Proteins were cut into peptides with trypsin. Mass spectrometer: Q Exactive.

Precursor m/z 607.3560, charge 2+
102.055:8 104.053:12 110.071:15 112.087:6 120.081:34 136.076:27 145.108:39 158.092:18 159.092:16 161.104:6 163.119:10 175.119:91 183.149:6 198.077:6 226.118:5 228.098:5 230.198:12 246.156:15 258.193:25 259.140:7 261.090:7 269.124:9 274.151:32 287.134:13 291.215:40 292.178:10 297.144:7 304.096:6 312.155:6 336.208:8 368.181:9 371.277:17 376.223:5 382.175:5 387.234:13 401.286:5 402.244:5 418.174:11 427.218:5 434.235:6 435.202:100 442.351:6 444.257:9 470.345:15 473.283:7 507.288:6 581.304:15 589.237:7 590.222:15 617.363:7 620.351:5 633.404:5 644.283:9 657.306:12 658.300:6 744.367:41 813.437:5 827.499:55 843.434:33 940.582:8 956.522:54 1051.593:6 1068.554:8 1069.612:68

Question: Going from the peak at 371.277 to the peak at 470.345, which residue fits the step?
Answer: The difference is 99.068, which corresponds to valine (V), residue mass 99.068.

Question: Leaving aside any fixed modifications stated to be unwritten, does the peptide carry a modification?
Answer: Yes, it is modified: an iTRAQ 4-plex tag on the N-terminus.

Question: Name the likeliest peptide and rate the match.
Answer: [iTRAQ4plex]-LLVYFASTR 99%

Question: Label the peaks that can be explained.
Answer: 175.119: y1+ | 434.235: y4+ | 581.304: y5+ | 744.367: y6+ | 843.434: y7+ | 956.522: y8+ | 258.193: b1+ | 371.277: b2+ | 470.345: b3+ | 633.404: b4+ | 158.092: y1-NH3+ | 259.140: y2-NH3+ | 230.198: a1+ | 442.351: a3+ | 376.223: internal LVY | 382.175: internal YFA | 112.087: immonium R-NH3 | 120.081: immonium F | 136.076: immonium Y | 145.108: intact tag

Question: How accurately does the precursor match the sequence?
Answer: A theoretical m/z of 607.3567 puts the error at -1.1 ppm.

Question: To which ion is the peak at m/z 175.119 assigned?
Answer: For m/z 175.119, the assignment is y1+: the last residue (R), charge 1+.